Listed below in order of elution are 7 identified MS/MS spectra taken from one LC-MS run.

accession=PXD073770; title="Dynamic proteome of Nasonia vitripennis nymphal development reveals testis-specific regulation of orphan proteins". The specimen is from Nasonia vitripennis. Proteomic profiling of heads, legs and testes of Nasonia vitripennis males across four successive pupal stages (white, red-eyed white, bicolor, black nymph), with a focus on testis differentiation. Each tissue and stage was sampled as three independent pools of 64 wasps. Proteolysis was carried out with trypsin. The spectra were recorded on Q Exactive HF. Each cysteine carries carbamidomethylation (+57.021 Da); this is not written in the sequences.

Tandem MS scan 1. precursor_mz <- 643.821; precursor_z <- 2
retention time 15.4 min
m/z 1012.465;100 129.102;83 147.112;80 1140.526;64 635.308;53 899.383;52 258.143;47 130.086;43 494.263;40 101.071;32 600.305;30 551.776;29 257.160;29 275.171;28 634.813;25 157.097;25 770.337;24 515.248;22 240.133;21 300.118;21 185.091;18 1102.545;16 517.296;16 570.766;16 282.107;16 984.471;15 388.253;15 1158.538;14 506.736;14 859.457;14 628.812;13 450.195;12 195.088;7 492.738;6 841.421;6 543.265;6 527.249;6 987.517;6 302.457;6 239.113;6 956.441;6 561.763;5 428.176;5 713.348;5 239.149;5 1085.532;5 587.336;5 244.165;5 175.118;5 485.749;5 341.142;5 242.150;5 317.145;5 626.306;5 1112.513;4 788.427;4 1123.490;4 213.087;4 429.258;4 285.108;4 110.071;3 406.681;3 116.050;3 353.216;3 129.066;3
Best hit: SPDQARDELQK
Confidence in the match: 0.99
Peak assignments: y1+ = 147.11, y2+ = 275.17, y3+ = 388.25, y4+ = 517.30, y6+ = 788.43, y7+ = 859.46, y8+ = 987.52, y8++ = 494.26, y9+ = 1102.55, y9++ = 551.78, y10++ = 600.31, b2+ = 185.09, b3+ = 300.12, b4+ = 428.18, b7+ = 770.34, b8+ = 899.38, b8++ = 450.20, b9+ = 1012.47, b9++ = 506.74, b10+ = 1140.53, b10++ = 570.77, y1-H2O+ = 129.10, y1-NH3+ = 130.09, y2-H2O+ = 257.16, y2-NH3+ = 258.14, y8-NH3++ = 485.75, y9-NH3++ = 543.27, b3-H2O+ = 282.11, b10-NH3+ = 1123.49, b10-H2O++ = 561.76, a2+ = 157.10, a9+ = 984.47, prec-H2O++ = 634.81, prec-NH3++ = 635.31, internal PD = 213.09, internal LQ = 242.15, internal PDQ = 341.14, imm. Q = 101.07

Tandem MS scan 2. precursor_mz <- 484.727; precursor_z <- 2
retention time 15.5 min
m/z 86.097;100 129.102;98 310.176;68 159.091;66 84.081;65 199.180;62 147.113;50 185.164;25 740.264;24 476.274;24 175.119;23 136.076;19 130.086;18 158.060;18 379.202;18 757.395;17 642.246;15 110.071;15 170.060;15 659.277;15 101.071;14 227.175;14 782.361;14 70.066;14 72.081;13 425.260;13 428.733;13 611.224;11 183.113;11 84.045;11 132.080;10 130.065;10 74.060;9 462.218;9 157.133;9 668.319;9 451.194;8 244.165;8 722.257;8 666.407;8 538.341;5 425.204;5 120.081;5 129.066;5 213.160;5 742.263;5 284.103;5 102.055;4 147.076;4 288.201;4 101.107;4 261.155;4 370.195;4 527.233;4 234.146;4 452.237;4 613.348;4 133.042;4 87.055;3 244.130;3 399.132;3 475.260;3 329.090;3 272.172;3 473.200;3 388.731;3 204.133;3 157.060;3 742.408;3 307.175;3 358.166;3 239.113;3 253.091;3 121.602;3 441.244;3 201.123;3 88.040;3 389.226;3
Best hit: WNDKDYK
Confidence in the match: 0.99
Peak assignments: y1+ = 147.11, y2+ = 310.18, y3+ = 425.20, y5+ = 668.32, y6+ = 782.36, b5+ = 659.28, y1-H2O+ = 129.10, y1-NH3+ = 130.09, b2-NH3+ = 284.10, b3-NH3+ = 399.13, b5-NH3+ = 642.25, internal NDKD = 473.20, imm. K-NH3 = 84.08, imm. N = 87.06, imm. D = 88.04, imm. K = 101.11, imm. Y = 136.08, imm. W = 159.09

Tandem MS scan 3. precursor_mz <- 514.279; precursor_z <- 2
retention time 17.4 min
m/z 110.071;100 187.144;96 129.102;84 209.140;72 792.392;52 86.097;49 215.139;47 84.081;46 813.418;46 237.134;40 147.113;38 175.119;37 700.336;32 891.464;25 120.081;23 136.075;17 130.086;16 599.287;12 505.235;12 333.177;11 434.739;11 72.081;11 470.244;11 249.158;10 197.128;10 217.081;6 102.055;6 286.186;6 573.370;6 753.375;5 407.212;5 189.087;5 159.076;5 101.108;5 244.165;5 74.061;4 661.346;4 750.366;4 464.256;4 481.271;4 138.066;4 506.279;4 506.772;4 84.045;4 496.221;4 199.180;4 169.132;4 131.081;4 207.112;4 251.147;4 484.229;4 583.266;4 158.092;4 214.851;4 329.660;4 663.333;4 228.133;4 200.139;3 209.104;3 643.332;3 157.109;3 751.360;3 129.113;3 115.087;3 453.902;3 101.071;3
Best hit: TILTEGHTR
Confidence in the match: 0.99
Peak assignments: y1+ = 175.12, y4+ = 470.24, y5+ = 599.29, y6+ = 700.34, y7+ = 813.42, y7++ = 407.21, b2+ = 215.14, y1-H2O+ = 157.11, y1-NH3+ = 158.09, b2-H2O+ = 197.13, a1+ = 74.06, a2+ = 187.14, imm. E-H2O = 84.05, imm. L/I = 86.10, imm. E = 102.06, imm. H = 110.07, imm. R = 129.11
Further peaks fit a co-eluting peptide: HVMTNLGEK/2 at m/z 514.76, with y1+ = 147.11, b2+ = 237.13, y3+ = 333.18, b5+ = 583.27, y6+ = 661.35, y7+ = 792.39

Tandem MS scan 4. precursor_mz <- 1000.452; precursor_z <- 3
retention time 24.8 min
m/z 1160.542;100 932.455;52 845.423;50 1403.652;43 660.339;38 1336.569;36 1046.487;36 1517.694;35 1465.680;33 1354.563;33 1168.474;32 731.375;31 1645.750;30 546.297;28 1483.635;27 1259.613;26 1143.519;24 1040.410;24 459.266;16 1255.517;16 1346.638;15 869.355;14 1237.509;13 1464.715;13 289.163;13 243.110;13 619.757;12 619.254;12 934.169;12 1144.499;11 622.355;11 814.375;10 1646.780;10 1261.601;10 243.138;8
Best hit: VANNDHSMGNQSVQNGSVNNSNANSGLNR
Confidence in the match: 0.99
Peak assignments: y2+ = 289.16, y4+ = 459.27, y5+ = 546.30, y6+ = 660.34, y7+ = 731.38, y8+ = 845.42, y9+ = 932.46, y10+ = 1046.49, y11+ = 1160.54, y12+ = 1259.61, y13+ = 1346.64, y14+ = 1403.65, y15+ = 1517.69, y16+ = 1645.75, b8+ = 869.36, b10+ = 1040.41, b11+ = 1168.47, b12+ = 1255.52, b13+ = 1354.56, y11-NH3+ = 1143.52, y16-H2O++ = 814.38, b12-H2O+ = 1237.51, b12-H2O++ = 619.25, b12-NH3++ = 619.76, b13-H2O+ = 1336.57

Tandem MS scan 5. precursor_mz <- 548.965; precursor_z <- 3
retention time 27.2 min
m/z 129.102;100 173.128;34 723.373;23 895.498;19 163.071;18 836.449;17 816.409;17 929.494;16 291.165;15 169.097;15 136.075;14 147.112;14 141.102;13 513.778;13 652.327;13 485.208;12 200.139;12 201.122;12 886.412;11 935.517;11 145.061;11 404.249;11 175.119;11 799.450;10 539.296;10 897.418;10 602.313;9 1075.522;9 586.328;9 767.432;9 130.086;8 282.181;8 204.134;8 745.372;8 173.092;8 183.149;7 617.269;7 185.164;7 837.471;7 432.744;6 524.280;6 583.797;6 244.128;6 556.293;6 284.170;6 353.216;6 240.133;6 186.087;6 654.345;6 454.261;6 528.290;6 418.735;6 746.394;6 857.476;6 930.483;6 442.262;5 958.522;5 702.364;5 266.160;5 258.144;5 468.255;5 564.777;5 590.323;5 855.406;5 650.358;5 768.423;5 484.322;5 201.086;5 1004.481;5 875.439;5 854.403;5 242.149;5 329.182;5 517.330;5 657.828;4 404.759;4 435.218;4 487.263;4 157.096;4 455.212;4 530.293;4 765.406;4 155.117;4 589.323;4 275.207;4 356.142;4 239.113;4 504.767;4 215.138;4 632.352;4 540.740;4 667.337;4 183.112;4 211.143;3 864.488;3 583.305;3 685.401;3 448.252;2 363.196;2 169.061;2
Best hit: AKLEKAEENDILSGK
Confidence in the match: 0.99
Peak assignments: y1+ = 147.11, y2+ = 204.13, y3+ = 291.17, y4+ = 404.25, y5+ = 517.33, y6+ = 632.35, y7+ = 746.39, y8+ = 875.44, y9+ = 1004.48, y10+ = 1075.52, y11++ = 602.31, y13++ = 723.37, b2+ = 200.14, b4+ = 442.26, b10++ = 564.78, y1-H2O+ = 129.10, y1-NH3+ = 130.09, y12-H2O++ = 657.83, b2-NH3+ = 183.11
Further peaks fit a co-eluting peptide: TVGALEQIHK/2 at m/z 548.31, with b2+ = 201.12, b3+ = 258.14, y2+ = 284.17, b4+ = 329.18, y6+ = 767.43, y8+ = 895.50

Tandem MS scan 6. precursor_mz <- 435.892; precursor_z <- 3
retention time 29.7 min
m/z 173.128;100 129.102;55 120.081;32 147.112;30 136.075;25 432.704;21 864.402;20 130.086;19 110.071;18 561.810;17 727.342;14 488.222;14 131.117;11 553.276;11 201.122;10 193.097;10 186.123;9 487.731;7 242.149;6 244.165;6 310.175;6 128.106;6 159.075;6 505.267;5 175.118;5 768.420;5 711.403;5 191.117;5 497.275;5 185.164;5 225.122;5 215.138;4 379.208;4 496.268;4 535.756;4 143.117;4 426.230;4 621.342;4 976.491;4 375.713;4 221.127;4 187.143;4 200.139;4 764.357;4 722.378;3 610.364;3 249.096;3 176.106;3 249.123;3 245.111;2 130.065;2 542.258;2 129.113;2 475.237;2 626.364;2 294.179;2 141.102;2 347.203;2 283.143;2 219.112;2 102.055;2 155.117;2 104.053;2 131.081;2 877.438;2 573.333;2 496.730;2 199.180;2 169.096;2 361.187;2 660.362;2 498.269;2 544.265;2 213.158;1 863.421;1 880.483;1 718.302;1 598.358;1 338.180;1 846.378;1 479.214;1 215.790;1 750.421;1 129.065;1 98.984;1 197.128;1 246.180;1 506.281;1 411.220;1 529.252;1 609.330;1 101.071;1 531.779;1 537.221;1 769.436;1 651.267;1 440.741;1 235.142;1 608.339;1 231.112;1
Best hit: SILQHGQMTYK
Confidence in the match: 0.99
Peak assignments: y1+ = 147.11, y2+ = 310.18, y3+ = 411.22, y4+ = 542.26, y6+ = 727.34, y7+ = 864.40, y7++ = 432.70, y8++ = 496.73, y9++ = 553.28, b2+ = 201.12, y1-H2O+ = 129.10, y1-NH3+ = 130.09, y8-H2O++ = 487.73, y8-NH3++ = 488.22, y9-H2O++ = 544.27, b8-H2O+ = 877.44, a2+ = 173.13, internal LQ = 242.15, internal LQH = 379.21, imm. Q = 101.07, imm. M = 104.05, imm. H = 110.07, imm. Y = 136.08

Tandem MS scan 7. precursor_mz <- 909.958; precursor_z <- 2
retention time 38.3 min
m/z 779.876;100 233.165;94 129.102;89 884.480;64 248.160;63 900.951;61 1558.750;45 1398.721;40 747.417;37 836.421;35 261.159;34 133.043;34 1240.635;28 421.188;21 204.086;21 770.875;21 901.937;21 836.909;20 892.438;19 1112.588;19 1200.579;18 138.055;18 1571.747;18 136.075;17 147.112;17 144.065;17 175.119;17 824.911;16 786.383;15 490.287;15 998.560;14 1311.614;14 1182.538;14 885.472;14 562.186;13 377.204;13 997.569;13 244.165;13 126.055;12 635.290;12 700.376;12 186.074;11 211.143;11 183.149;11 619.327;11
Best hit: FICGTQDIHKELETK
Confidence in the match: 0.99
Peak assignments: y1+ = 147.11, y2+ = 248.16, y3+ = 377.20, y4+ = 490.29, y5+ = 619.33, y6+ = 747.42, y7+ = 884.48, y8+ = 997.57, y9+ = 1112.59, y10+ = 1240.64, y12+ = 1398.72, y13+ = 1558.75, y13++ = 779.88, y14++ = 836.42, b2+ = 261.16, b3+ = 421.19, b10+ = 1200.58, b13+ = 1571.75, b13++ = 786.38, b14++ = 836.91, y1-H2O+ = 129.10, y13-H2O++ = 770.88, b11-H2O+ = 1311.61, a2+ = 233.17, prec-H2O++ = 900.95, imm. C(cam) = 133.04